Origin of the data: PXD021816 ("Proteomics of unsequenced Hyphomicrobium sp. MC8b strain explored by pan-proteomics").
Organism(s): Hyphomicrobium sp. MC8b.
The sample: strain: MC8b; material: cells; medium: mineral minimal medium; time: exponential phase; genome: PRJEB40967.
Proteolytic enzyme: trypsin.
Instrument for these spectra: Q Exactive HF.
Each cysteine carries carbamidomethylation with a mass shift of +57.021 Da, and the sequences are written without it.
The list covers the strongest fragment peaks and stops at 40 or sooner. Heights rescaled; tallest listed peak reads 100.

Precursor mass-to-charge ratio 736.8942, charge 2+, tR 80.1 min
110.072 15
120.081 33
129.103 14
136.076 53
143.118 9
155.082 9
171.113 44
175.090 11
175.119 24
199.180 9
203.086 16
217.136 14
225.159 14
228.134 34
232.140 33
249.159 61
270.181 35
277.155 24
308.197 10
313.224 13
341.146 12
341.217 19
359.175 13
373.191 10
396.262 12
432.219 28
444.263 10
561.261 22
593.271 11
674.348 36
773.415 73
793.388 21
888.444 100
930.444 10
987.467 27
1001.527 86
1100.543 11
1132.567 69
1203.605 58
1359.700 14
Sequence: IGVAMIDVLEAEGR, 99%
Mass error: +2.3 ppm
Bond coverage: 12 of 13
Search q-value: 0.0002
Observed mass: 1471.774 Da
Residues the ladder does not order: A11-E12
Peak identities:
175.119,y1+ +R
232.140,y2+ +G
432.219,y4+ +AE
561.261,y5+ +E
674.348,y6+ +L
773.415,y7+ +V
888.444,y8+ +D
1001.527,y9+ +I
1132.567,y10+ +M
1203.605,y11+ +A
1359.700,y13+ +GV
171.113,b2+ +IG
270.181,b3+ +V
341.217,b4+ +A
143.118,a2+
313.224,a4+
175.090,int AM-CO
203.086,int AM
228.134,int GVA
359.175,int GVAM
Further peaks fit a co-eluting peptide: YIFPGGELDDIGHSIAAM(ox)ER/3 at m/z 736.35, with b2+ 277.155, y5+ 593.271, y7+ 793.388, y8+ 930.444, y9+ 987.467